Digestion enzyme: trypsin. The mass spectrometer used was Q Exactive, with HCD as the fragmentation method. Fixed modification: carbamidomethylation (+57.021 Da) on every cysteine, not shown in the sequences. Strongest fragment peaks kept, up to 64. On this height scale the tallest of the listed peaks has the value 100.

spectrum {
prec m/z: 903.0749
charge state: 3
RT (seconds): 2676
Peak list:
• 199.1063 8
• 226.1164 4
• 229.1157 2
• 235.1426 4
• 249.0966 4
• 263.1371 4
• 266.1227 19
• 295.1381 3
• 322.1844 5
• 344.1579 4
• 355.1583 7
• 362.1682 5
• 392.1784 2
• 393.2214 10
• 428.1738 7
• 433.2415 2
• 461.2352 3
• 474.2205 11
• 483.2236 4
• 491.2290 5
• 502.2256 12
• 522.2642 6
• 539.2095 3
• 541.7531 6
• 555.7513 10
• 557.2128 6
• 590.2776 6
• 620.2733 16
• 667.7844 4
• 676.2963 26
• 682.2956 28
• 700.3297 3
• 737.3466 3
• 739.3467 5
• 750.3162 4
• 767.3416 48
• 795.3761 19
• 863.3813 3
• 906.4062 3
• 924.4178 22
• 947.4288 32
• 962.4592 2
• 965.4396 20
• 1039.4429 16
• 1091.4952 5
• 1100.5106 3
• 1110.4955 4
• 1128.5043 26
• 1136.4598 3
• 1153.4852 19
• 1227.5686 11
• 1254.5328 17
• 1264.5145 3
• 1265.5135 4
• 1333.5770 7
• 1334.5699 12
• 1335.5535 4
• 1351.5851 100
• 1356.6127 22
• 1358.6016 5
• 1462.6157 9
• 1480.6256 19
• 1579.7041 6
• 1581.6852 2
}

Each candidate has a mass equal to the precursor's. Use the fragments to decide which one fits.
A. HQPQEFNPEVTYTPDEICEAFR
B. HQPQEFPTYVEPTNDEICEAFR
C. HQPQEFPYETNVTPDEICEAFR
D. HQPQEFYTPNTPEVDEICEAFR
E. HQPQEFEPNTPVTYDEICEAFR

Candidate B. Count the b and y ions that match: 11 for A, 22 for B, 11 for C, 13 for D and 12 for E.

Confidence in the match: near certain, 99%
What each peak is:
m/z 199.11: int(PT)
m/z 226.12: int(QP)
m/z 229.12: int(VE)
m/z 235.14: int(YV-28)
m/z 249.10: b2-17
m/z 263.14: int(YV)
m/z 266.12: b2
m/z 322.18: y2
m/z 344.16: int(PTY-18)
m/z 355.16: int(PQE)
m/z 362.17: int(PTY)
m/z 392.18: int(YVE)
m/z 393.22: y3
m/z 428.17: int(PTND)
m/z 461.24: int(PTYV)
m/z 474.22: b8-18^2
m/z 483.22: b8^2
m/z 491.23: b4
m/z 502.23: int(PQEF)
m/z 522.26: y4
m/z 555.75: b9-18^2
m/z 557.21: int(PTNDE)
m/z 590.28: int(PTYVE)
m/z 620.27: b5
m/z 667.78: y11-17^2
m/z 676.30: y11^2
m/z 682.30: y5
m/z 700.33: int(PQEFPT)
m/z 739.35: a6
m/z 750.32: b6-17
m/z 767.34: b6
m/z 795.38: y6
m/z 906.41: y7-18
m/z 924.42: y7
m/z 947.43: b8-18
m/z 965.44: b8
m/z 1039.44: y8
m/z 1100.51: a9
m/z 1110.50: b9-18
m/z 1128.50: b9
m/z 1136.46: y9-17
m/z 1153.49: y9
m/z 1227.57: b10
m/z 1254.53: y10
m/z 1333.58: y11-18
m/z 1334.57: y11-17
m/z 1351.59: y11
m/z 1356.61: b11
m/z 1462.62: y12-18
m/z 1480.63: y12
m/z 1579.70: y13